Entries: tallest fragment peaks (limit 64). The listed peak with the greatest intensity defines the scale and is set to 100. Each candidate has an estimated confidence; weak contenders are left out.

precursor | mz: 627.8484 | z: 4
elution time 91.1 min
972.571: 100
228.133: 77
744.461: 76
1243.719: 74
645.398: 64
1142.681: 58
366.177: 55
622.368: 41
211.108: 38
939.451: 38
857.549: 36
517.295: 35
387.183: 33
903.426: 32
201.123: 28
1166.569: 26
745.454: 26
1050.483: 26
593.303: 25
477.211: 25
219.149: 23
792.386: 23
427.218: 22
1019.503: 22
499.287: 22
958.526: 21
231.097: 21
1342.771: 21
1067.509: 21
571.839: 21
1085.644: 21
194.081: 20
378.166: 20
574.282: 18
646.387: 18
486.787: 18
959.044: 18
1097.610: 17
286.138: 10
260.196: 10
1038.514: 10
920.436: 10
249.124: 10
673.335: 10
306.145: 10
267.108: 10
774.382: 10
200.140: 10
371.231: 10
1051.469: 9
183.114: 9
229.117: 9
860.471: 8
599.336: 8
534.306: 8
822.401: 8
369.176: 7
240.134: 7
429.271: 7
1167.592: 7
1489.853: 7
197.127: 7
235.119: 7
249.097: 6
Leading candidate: VQVEHPVTEFVTGIDIVKEQIK (99%)
PTMs: none
Elemental formula: C114H186N28O35
Calculated mass: 2507.3635 Da
Precursor mass error: +0.4 ppm
Intensity explained: 74%
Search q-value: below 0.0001
Protein match: Biotin carboxylase (IGS65_000110, A0AAX1K2Z3)
Position in protein: 294-315
Protein's organism: Streptococcus mutans
Neutral mass: 2507.364 Da
Fragment matches: 260.196 y2; 517.295 y4; 645.398 y5; 744.461 y6; 857.549 y7; 429.271 y7++; 972.571 y8; 486.787 y8++; 1085.644 y9; 1142.681 y10; 571.839 y10++; 1243.719 y11; 622.368 y11++; 1342.771 y12; 1489.853 y13; 860.471 y15++; 958.526 y17++; 228.133 b2; 593.303 b5; 1019.503 b9; 1166.569 b10; 371.231 y3-NH3; 499.287 y4-H2O; 211.108 b2-NH3; 673.335 b6-NH3; 200.140 a2; 183.114 int VT-H2O; 197.127 int PV; 201.123 int VT; 229.117 int VE; 231.097 int TE; 235.119 int HP; 249.097 int EH-H2O; 267.108 int EH; 286.138 int GID; 366.177 int VEH; 378.166 int TEF; 387.183 int TGID; 427.218 int PVTE; 574.282 int PVTEF

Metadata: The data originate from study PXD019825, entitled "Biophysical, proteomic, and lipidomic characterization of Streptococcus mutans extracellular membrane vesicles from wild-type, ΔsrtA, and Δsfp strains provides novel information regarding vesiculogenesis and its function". Species: Streptococcus mutans serotype C. Sample conditions: material: cytoplasmic membrane; medium: Terleckyj defined medium; genotype: sfp deletion. Protease for the digest: trypsin. Which instrument? Q Exactive HF.